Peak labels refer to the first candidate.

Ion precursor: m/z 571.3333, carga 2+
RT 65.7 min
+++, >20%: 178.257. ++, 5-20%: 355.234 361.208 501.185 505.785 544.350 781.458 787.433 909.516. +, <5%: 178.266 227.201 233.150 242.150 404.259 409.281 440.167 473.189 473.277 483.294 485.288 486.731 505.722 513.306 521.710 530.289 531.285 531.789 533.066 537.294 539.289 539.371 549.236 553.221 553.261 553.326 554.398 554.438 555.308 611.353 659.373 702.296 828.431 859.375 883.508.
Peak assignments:
233.150	y2 +TL
361.208	y3 +Q
659.373	y6 +QGL
787.433	y7 +Q
242.150	b2 +LQ
355.234	b3 +I
483.294	b4 +Q
611.353	b5 +Q
781.458	b7 +GL
909.516	b8 +Q
513.306	y5-H2O
Likeliest peptide: LQIQQGLQTL - almost certain, 99%
Elemental formula: C50H88N14O16 | Error: +1.6 ppm | Backbone bonds with an ion: 6 of 9 | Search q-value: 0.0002

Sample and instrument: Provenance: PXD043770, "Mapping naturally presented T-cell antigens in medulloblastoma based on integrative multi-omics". Species of origin: Homo sapiens. Sample conditions: material: brain tumor tissue; clinical group: medulloblastoma; extract: HLA class I immunoprecipitation (W6/32). The peptides were measured without protease digestion. Tandem mass spectra were obtained on Orbitrap Fusion Lumos by means of CID fragmentation.